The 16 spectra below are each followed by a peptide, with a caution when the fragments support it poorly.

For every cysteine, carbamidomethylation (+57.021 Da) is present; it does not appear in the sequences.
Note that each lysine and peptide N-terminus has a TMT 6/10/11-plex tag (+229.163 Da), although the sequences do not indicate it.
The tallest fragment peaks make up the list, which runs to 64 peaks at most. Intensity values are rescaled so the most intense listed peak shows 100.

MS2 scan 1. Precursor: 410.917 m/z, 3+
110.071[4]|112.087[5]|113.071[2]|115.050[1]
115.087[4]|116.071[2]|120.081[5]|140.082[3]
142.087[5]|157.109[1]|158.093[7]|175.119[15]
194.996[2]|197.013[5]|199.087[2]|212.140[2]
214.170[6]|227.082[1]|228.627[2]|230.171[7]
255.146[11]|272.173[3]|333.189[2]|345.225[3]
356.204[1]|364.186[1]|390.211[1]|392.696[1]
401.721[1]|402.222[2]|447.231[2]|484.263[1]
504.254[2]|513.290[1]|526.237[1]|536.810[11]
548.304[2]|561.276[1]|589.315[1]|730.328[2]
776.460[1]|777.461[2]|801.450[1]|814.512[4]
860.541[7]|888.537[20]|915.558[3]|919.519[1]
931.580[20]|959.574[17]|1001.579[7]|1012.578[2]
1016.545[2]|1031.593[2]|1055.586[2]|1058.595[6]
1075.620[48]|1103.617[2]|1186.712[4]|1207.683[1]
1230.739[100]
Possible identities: no reliable match

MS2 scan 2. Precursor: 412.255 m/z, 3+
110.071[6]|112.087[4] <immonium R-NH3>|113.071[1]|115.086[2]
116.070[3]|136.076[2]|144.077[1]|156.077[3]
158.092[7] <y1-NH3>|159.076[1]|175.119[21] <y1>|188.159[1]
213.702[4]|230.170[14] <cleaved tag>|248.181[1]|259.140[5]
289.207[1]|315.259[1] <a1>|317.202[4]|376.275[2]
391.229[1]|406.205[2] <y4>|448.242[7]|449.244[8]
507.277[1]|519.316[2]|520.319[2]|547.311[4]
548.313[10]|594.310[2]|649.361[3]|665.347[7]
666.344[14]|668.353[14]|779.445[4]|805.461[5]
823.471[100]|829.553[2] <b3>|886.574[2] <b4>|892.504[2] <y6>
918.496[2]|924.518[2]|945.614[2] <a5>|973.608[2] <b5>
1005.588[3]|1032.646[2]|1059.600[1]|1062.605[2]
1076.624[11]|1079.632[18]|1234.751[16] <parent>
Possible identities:
  LKEGSSR, uncertain
  IKEGSSR, uncertain
Leucine and isoleucine cannot be told apart here.

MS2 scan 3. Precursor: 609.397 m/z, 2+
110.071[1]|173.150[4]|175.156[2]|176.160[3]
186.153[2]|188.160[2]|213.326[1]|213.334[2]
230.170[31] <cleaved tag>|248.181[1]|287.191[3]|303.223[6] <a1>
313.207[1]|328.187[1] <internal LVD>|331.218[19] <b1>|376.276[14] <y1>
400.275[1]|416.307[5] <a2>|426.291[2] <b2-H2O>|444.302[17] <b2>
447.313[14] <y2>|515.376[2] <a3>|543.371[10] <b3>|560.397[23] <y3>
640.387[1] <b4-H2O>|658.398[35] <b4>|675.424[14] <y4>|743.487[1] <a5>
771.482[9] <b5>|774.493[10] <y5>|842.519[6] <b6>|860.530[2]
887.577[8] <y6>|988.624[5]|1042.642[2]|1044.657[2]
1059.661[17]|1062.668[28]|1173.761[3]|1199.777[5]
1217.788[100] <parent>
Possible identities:
  TLVDIAK, favoured
  TLVDLAK, outside chance
Leucine and isoleucine cannot be told apart here.

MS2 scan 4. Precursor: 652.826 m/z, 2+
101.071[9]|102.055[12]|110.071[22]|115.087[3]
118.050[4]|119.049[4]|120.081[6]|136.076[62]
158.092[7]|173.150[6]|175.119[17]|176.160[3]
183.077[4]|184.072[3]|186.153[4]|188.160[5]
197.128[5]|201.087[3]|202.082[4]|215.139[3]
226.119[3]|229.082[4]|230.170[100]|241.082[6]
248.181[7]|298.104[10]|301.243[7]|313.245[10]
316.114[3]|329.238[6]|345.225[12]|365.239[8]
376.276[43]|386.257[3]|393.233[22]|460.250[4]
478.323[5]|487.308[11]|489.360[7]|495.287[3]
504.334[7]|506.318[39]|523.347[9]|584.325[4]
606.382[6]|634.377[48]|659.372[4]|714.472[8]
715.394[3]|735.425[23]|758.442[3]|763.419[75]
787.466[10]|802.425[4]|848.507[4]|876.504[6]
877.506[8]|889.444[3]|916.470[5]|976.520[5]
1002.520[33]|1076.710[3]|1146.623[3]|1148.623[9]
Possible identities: no peptide assigned

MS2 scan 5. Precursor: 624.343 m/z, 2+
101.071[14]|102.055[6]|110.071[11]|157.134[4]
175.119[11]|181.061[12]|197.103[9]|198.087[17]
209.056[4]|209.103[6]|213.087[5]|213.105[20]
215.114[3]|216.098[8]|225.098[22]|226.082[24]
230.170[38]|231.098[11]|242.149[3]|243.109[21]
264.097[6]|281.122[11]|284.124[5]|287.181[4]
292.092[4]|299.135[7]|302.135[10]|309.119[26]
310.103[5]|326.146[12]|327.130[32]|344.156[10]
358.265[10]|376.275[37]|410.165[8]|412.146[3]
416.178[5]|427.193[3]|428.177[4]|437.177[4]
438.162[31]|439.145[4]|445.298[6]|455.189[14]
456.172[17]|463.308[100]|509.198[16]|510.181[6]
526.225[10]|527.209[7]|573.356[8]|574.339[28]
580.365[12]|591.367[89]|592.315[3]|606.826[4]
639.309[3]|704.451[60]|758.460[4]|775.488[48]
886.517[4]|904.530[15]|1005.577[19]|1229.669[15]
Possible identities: unidentified

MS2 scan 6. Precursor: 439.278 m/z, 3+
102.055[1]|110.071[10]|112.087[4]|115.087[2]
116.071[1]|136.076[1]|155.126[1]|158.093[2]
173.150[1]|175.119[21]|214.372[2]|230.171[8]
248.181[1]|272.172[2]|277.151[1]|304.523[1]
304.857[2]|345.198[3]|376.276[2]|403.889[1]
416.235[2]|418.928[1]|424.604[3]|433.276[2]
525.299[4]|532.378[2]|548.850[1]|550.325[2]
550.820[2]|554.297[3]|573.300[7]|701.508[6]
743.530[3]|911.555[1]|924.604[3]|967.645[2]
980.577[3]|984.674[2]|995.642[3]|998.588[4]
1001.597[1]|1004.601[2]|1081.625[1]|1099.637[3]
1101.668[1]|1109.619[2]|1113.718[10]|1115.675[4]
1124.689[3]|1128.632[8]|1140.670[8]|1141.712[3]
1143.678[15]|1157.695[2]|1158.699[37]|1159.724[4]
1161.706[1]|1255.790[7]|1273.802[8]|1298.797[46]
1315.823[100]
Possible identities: no reliable match

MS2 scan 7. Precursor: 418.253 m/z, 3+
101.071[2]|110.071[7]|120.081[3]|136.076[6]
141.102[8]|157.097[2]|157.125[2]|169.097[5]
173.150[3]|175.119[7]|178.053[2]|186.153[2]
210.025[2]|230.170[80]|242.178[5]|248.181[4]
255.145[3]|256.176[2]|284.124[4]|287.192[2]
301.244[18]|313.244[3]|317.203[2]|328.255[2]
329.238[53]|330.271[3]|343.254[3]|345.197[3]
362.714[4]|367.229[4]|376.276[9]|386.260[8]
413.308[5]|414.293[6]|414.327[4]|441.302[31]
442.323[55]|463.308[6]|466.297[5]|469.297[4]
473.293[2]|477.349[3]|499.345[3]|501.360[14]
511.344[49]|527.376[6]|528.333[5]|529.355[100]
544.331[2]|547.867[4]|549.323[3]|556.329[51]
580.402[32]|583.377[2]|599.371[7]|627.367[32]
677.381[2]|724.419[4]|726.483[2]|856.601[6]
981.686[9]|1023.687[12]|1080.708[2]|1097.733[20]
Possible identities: no reliable match

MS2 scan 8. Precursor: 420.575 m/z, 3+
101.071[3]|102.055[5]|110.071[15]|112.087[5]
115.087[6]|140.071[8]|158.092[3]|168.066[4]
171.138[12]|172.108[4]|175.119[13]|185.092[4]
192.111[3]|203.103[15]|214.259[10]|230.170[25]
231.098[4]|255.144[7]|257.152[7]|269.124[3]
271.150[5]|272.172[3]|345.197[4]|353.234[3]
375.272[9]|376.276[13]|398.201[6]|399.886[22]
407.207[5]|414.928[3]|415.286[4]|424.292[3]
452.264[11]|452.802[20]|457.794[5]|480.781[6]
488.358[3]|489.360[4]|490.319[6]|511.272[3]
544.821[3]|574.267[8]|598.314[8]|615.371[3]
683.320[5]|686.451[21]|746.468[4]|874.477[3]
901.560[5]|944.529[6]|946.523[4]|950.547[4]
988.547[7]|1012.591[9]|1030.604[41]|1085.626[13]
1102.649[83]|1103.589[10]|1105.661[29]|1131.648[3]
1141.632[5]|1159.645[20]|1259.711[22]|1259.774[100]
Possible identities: no reliable match

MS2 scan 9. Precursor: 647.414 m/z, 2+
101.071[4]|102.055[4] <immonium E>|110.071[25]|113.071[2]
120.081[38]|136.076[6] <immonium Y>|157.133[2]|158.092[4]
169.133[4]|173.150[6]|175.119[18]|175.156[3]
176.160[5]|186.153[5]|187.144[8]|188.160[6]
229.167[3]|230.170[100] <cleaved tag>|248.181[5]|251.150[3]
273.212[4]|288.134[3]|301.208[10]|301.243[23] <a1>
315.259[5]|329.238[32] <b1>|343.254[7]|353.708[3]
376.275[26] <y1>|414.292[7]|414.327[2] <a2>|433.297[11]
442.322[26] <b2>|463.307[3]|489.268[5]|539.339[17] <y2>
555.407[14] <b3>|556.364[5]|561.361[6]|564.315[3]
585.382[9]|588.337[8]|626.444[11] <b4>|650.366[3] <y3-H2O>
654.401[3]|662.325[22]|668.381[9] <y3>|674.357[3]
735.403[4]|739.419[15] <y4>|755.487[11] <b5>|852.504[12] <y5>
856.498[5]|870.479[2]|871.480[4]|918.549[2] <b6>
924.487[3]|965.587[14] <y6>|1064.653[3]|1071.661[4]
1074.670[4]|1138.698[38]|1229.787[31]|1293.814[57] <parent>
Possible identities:
  VLLAEYK, probable
Theoretical neutral mass: 1292.8110 Da

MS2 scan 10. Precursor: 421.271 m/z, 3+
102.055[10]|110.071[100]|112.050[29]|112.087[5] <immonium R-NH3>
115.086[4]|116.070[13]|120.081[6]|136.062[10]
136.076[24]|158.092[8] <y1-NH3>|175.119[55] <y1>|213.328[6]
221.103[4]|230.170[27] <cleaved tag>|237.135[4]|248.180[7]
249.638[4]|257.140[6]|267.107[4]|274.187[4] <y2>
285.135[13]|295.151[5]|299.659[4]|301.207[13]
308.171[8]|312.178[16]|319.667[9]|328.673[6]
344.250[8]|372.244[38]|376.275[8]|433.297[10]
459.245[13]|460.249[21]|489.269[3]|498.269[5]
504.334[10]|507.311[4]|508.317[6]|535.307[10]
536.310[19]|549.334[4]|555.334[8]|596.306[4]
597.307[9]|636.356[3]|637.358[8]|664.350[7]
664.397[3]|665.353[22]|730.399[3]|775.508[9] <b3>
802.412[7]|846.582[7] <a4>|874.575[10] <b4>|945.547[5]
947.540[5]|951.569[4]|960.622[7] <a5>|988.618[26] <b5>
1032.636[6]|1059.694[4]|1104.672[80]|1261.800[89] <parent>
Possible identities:
  TKSVNVR, uncertain

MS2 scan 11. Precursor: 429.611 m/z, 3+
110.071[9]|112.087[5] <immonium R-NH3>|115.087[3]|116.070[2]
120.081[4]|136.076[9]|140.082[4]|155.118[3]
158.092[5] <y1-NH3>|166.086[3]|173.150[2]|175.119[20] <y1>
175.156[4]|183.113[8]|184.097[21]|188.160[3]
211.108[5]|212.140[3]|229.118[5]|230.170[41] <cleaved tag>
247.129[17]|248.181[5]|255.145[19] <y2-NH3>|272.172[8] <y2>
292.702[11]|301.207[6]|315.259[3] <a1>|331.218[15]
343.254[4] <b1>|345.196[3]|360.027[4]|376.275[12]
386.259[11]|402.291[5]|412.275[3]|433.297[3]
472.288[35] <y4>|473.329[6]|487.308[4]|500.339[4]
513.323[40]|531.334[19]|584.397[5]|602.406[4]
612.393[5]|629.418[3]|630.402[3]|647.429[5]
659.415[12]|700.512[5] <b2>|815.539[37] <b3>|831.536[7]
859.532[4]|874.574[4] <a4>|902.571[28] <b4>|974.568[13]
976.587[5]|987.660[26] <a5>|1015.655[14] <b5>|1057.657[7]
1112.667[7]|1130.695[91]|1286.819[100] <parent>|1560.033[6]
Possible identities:
  LKDSLPR, probable
Theoretical neutral mass: 1285.8124 Da

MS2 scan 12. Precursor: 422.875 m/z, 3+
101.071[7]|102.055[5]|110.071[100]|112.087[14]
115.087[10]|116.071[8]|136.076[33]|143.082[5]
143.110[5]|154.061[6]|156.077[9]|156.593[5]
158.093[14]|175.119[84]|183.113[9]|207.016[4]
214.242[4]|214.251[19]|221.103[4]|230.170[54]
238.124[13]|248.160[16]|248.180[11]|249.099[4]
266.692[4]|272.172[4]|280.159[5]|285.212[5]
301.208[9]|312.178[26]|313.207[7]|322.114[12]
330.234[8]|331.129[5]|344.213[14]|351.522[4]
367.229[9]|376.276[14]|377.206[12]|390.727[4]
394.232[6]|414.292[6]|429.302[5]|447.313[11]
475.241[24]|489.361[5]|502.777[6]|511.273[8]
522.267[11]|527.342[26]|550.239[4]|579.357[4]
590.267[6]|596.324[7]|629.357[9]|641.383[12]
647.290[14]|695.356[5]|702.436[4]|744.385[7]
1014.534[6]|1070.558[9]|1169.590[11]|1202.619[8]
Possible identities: not identified

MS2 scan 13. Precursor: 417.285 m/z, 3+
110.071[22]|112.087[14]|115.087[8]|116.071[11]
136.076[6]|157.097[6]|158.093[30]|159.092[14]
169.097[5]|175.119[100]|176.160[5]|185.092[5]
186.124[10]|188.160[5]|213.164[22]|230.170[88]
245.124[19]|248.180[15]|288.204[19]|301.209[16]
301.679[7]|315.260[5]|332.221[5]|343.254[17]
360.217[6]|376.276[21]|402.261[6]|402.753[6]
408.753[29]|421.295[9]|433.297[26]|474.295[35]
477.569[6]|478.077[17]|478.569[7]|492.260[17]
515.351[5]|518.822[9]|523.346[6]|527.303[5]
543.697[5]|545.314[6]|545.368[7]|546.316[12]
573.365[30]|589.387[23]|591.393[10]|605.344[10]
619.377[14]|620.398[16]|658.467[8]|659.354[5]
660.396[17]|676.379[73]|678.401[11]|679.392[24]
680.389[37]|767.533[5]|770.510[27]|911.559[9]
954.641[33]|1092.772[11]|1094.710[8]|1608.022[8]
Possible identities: none found

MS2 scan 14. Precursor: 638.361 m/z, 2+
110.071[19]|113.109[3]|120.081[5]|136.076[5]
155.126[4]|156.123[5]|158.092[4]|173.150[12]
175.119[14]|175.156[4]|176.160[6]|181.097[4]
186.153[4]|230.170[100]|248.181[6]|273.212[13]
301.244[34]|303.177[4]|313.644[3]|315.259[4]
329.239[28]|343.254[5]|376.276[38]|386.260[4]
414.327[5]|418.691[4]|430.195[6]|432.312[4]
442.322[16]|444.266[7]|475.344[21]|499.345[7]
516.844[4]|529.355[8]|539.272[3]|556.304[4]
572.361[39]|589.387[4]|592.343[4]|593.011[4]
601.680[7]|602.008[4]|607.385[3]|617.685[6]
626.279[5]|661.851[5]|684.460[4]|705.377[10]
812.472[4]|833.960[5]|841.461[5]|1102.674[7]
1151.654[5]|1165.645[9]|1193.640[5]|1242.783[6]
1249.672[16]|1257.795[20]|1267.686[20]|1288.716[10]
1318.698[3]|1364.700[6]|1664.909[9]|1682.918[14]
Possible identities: none found

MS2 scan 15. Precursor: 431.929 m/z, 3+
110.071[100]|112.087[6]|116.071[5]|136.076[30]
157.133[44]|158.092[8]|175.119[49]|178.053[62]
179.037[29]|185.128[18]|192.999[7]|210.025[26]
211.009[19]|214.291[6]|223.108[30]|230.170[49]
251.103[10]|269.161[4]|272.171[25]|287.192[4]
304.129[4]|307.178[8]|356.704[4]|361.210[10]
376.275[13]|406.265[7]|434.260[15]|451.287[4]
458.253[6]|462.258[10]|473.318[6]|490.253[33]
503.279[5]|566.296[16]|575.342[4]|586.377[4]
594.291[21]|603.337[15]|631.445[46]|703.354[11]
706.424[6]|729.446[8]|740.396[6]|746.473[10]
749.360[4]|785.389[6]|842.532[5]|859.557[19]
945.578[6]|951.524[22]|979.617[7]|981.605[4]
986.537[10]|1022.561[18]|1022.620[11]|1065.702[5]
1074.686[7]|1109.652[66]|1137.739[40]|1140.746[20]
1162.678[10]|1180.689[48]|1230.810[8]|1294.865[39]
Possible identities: no reliable match

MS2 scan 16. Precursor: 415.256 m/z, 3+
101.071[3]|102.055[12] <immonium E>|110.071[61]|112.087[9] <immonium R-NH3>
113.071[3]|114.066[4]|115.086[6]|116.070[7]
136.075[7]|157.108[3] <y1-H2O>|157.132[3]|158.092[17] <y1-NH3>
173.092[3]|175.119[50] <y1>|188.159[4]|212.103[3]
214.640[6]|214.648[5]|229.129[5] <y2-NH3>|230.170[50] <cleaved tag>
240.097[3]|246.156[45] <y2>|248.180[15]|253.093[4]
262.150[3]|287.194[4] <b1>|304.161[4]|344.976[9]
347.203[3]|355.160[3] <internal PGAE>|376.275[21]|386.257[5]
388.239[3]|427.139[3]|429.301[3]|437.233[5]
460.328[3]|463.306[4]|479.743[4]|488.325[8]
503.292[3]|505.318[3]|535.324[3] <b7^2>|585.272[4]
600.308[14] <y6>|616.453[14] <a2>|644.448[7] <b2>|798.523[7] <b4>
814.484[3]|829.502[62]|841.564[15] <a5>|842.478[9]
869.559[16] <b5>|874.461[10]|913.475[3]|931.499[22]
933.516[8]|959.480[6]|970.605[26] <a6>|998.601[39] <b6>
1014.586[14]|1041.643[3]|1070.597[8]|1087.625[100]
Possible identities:
  GKPGAEAR, probable
Theoretical neutral mass: 1242.7450 Da

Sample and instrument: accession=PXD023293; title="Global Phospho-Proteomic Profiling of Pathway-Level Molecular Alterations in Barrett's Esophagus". Sample organism: Homo sapiens. Digestion protease: trypsin. Mass spectrometer: Q Exactive HF-X. Note that fragments of known charge are reported as if singly charged.